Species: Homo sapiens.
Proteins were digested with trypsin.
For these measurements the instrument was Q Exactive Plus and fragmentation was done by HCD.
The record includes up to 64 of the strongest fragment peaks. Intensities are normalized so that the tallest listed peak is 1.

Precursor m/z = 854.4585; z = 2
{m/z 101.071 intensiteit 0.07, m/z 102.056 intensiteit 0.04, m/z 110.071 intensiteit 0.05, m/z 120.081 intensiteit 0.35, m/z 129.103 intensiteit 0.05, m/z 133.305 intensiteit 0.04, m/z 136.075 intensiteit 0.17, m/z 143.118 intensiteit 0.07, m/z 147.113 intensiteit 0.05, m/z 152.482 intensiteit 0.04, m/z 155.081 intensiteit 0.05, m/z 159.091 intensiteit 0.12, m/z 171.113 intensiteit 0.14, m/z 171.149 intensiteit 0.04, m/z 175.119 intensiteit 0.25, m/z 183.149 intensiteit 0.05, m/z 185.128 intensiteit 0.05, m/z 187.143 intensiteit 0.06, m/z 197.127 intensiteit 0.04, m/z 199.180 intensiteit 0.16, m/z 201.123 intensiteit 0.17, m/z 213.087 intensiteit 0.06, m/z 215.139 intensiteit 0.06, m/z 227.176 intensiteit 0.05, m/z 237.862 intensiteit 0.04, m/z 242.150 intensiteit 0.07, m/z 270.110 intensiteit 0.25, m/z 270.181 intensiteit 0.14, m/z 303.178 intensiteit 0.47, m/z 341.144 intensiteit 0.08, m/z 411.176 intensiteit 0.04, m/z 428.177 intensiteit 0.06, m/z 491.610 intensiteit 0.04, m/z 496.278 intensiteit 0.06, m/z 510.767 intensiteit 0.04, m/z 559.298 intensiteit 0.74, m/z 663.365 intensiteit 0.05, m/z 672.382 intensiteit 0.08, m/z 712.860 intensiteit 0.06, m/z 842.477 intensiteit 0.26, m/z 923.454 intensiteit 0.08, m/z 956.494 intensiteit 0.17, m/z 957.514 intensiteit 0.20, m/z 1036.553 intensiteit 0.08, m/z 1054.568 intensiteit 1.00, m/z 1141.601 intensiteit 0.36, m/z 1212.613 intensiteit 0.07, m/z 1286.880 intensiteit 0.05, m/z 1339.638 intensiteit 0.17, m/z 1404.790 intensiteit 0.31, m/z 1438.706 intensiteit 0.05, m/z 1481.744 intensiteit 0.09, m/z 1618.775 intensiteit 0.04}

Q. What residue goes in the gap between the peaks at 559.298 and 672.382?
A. Subtraction gives 113.084, which matches the residue mass of leucine or isoleucine (L/I) (113.084).

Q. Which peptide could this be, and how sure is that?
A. {"LLGPN[Deamidated]ASPDGLIPWTR": "confident, 98%"}

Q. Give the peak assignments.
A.
| m/z | ion |
|---|---|
| 143.118 | int. LG-CO |
| 155.081 | int. GP |
| 159.091 | Imm-W |
| 171.113 | int. LG |
| 175.119 | y1 |
| 199.180 | a2 |
| 213.087 | int. PN[Deamidated] |
| 227.176 | b2 |
| 270.110 | int. GPN[Deamidated] |
| 341.144 | int. GPN[Deamidated]A |
| 496.278 | b5 |
| 559.298 | y4 |
| 672.382 | y5 |
| 712.860 | y13++ |
| 923.454 | b10 |
| 957.514 | y8 |
| 1036.553 | y9-H2O |
| 1054.568 | y9 |
| 1141.601 | y10 |
| 1481.744 | y14 |

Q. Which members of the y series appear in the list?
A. y1, y4, y5, y8, y9, y10, y13 and y14.

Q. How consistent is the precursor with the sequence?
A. We calculate m/z 854.4569, so the error is +1.9 ppm.

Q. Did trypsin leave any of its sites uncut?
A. It has none.

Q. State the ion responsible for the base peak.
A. mz=1054.568; ion=y9; description=the last 9 residues (PDGLIPWTR), charge 1+